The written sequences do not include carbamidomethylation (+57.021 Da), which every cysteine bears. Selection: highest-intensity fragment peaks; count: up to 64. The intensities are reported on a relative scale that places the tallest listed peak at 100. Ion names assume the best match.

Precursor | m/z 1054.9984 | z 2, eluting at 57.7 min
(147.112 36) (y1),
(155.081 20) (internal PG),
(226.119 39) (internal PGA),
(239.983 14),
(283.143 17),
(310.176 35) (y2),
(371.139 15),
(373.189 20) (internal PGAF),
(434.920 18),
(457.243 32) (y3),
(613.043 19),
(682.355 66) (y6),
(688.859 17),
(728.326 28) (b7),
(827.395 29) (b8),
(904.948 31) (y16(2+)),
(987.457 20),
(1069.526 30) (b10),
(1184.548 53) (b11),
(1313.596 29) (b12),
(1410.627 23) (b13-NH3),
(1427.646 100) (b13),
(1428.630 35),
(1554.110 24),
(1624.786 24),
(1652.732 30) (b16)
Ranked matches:
#1 NADGRVDVLEDENPGAFYK [near certain]
Mods: none; Calculated monoisotopic mass: 2107.9811 Da; Precursor mass error: +0.6 ppm; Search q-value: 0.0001; Precursor neutral mass: 2107.982 Da; Residues the ladder does not order: N1-D3, G4-D7, L9-E10, P14-A16

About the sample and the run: Enzymatic digestion was performed using trypsin. Instrument = Q Exactive; fragmentation = HCD.